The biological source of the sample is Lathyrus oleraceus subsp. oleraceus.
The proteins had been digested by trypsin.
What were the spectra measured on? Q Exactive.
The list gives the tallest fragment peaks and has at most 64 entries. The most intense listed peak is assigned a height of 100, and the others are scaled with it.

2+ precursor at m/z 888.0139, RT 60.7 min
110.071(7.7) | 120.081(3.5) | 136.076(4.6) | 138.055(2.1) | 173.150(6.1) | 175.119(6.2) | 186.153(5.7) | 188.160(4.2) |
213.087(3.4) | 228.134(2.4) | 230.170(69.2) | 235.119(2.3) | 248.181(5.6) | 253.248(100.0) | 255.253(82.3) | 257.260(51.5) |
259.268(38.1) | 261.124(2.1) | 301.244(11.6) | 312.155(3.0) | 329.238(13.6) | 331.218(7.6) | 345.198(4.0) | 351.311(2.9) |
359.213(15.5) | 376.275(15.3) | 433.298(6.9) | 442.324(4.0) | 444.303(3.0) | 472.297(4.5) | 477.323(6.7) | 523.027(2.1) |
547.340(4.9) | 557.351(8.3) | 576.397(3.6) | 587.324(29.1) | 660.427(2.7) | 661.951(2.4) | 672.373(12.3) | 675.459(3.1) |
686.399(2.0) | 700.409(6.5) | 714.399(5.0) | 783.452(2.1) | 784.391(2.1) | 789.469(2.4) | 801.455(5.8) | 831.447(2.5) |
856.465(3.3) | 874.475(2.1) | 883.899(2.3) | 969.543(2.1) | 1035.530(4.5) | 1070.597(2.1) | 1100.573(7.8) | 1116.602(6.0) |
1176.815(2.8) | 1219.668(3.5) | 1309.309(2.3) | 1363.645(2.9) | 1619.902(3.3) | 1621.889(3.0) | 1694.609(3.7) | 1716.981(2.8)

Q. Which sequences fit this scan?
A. (tmt)-ELDLTSPDVVTK(tmt)
Estimated probability: 99%

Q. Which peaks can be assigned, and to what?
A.
m/z 376.28: y1
m/z 477.32: y2
m/z 576.40: y3
m/z 675.46: y4
m/z 359.21: b1
m/z 472.30: b2
m/z 587.32: b3
m/z 700.41: b4
m/z 801.46: b5
m/z 1100.57: b8
m/z 783.45: b5-H2O
m/z 331.22: a1
m/z 444.30: a2
m/z 230.17: cleaved tag